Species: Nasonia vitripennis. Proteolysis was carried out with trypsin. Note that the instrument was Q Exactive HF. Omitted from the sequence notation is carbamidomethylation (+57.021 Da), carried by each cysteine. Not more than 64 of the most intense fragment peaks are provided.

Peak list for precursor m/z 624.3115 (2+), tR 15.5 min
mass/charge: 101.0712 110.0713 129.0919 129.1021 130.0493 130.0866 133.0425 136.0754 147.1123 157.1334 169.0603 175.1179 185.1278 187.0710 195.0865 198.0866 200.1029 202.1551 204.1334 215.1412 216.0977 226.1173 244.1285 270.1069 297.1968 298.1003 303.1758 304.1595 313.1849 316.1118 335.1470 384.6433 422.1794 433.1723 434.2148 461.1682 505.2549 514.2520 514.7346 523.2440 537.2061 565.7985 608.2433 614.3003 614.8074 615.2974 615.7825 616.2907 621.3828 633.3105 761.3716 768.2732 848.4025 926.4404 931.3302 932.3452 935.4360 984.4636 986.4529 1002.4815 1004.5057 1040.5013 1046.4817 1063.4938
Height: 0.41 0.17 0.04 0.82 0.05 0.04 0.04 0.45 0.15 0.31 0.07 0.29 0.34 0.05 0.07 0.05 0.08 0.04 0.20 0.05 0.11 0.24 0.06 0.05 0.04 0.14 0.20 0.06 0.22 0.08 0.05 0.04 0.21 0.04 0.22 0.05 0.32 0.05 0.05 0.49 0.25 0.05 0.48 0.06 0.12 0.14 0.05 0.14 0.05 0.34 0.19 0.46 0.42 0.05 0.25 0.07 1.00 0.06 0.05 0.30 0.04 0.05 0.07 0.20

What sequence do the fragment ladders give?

Precursor at m/z 624.3115 and 2+, hence neutral mass 1246.608 Da.

y ions in order from the C-terminus, measured from water plus a proton (19.018):
y1 175.1179: +156.1001 = R
y2 303.1758: +128.0579 = Q
y3 434.2148: +131.0390 = M
y4 505.2549: +71.0401 = A
y5 633.3105: +128.0556 = Q
y6 761.3716: +128.0611 = Q
y7 848.4025: +87.0309 = S
y8 935.4360: +87.0335 = S
y9 1063.4938: +128.0578 = Q
Beyond the last y ion, up to the whole peptide (MH+): 184.12 = a gap that may be A + L/I (this step gives no order)

b series (read from the N-terminus; start 1.007, a proton):
b2 185.1278: +184.1205 = a gap that may be A + L/I (this step gives no order)
b3 313.1849: +128.0571 = Q
b ion 615.2974: +302.1125 = a gap (residues unknown)

Partial sequence: <184.1205>QSSQQAMQR.

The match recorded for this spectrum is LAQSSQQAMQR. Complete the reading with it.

184.1205: LA, 184.121 by calculation
Its calculated mass is 1246.609 Da, and the precursor gives 1246.608.

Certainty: confident, 99%
Marked peaks:
175.1179,y1
303.1758,y2
434.2148,y3
505.2549,y4
633.3105,y5
761.3716,y6
848.4025,y7
935.4360,y8
1063.4938,y9
185.1278,b2
313.1849,b3
615.2974,b6
616.2907,y5-NH3
1046.4817,y9-NH3
523.2440,y9-H2O++
157.1334,a2
198.0866,internal QS-H2O
200.1029,internal AQ
216.0977,internal QS
101.0712,immonium Q